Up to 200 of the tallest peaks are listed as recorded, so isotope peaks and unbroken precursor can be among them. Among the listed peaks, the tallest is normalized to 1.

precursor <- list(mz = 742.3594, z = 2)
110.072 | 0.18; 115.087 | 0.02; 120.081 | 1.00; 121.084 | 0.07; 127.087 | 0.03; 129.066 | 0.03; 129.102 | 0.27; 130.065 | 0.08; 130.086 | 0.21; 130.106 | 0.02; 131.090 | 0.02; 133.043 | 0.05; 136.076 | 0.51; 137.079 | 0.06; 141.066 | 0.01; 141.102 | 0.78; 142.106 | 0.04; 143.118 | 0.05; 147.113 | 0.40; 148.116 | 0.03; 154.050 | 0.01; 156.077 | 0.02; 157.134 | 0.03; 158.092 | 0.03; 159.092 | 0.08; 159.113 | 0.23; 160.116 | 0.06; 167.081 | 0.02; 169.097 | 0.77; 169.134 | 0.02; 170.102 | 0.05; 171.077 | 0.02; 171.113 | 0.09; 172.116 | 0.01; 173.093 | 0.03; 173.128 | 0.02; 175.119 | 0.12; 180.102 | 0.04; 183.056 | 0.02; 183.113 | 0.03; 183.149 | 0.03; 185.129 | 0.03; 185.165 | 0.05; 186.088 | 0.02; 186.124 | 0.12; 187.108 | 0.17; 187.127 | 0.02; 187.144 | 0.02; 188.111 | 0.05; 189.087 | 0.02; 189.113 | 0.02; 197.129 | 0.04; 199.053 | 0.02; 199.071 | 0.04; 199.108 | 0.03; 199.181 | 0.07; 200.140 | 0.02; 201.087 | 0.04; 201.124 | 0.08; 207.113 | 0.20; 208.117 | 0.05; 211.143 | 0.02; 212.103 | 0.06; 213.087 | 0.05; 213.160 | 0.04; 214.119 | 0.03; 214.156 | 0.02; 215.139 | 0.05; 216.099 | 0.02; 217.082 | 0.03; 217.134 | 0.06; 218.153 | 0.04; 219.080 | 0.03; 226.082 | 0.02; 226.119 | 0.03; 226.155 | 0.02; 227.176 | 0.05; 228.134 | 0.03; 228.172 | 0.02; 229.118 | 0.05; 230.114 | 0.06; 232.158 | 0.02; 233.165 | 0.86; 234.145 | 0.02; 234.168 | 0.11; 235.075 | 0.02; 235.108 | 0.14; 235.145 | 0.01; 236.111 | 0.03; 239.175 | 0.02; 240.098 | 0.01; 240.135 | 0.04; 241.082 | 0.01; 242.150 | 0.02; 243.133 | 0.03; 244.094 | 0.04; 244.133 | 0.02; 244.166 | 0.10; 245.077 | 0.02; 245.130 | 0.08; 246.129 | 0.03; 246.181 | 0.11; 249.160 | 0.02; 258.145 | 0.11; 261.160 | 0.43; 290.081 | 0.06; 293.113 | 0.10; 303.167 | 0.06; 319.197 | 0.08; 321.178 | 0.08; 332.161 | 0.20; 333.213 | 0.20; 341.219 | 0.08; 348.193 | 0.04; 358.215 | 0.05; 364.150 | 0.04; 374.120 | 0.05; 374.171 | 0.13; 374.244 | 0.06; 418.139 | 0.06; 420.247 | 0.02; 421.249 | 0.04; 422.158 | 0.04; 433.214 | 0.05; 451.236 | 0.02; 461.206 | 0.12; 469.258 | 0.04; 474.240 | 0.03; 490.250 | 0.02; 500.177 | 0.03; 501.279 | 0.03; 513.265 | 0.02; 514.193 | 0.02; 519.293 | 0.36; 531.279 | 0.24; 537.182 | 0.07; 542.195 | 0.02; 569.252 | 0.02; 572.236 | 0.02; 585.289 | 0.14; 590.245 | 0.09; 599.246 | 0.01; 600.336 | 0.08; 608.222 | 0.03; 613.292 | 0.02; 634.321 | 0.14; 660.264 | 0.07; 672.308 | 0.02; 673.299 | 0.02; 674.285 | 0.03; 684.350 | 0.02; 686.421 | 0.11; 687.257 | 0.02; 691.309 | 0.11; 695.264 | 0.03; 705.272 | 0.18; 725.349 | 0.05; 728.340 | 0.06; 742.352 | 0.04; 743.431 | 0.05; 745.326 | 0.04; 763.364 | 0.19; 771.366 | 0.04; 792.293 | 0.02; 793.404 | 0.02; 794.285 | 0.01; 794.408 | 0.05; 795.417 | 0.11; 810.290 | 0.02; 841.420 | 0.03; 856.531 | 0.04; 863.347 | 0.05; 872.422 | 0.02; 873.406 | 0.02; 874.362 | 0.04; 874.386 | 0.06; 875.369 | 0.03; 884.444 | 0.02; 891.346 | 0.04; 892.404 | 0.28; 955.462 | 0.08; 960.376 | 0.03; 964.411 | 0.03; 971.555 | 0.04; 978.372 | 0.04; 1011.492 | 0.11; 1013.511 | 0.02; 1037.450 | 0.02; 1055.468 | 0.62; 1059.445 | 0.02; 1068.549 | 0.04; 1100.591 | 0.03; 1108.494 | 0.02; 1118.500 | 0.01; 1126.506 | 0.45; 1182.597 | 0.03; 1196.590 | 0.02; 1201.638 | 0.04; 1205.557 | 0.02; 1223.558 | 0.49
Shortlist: {"LFPAYEEDWSVK": "99%"}
Theoretical neutral mass: 1482.7031 Da | Precursor mass error: +0.8 ppm | Matched intensity: 64% | Measured neutral mass: 1482.704 Da | Order not fixed by the main ion series: L1-F2
Fragment matches:
  120.081 immonium F
  121.084 immonium F isotope
  129.102 y1-H2O
  130.086 y1-NH3
  130.106 y1-H2O isotope
  131.090 y1-NH3 isotope
  136.076 immonium Y
  137.079 immonium Y isotope
  141.102 PA-CO internal
  142.106 PA-CO internal isotope
  147.113 y1
  148.116 y1 isotope
  159.092 immonium W
  159.113 SV-CO internal
  160.116 SV-CO internal isotope
  169.097 PA internal
  170.102 PA internal isotope
  187.108 SV internal
  188.111 SV internal isotope
  189.113 SV internal 2nd isotope
  207.113 AY-CO internal
  208.117 AY-CO internal isotope
  217.082 ED-CO internal
  217.134 FP-CO internal
  228.172 y2-H2O
  233.165 a2
  234.168 a2 isotope
  235.108 AY internal
  236.111 AY internal isotope
  245.077 ED internal
  245.130 FP internal
  246.181 y2
  261.160 b2
  293.113 YE internal
  332.161 PAY internal
  333.213 y3
  358.215 b3
  364.150 AYE internal
  374.120 EED internal
  422.158 YEE internal
  461.206 PAYE internal
  501.279 y4-H2O
  519.293 y4
  537.182 YEED internal
  590.245 PAYEE internal
  634.321 y5
  705.272 PAYEED internal
  763.364 y6
  892.404 y7
  1037.450 y8-H2O
  1055.468 y8
  1108.494 y9-H2O
  1126.506 y9
  1205.557 y10-H2O
  1223.558 y10

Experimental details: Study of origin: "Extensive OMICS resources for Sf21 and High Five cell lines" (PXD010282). The study covers Spodoptera frugiperda and Trichoplusia ni. Sample details: strain: Sf21; material: cells; extract: tryptic peptides, high pH reversed-phase prefractionated; method: MaxQuant Andromeda peak list, HCD FTMS. Proteolysis was carried out with trypsin. Fragments with a clear isotope pattern were recalculated as singly charged ions.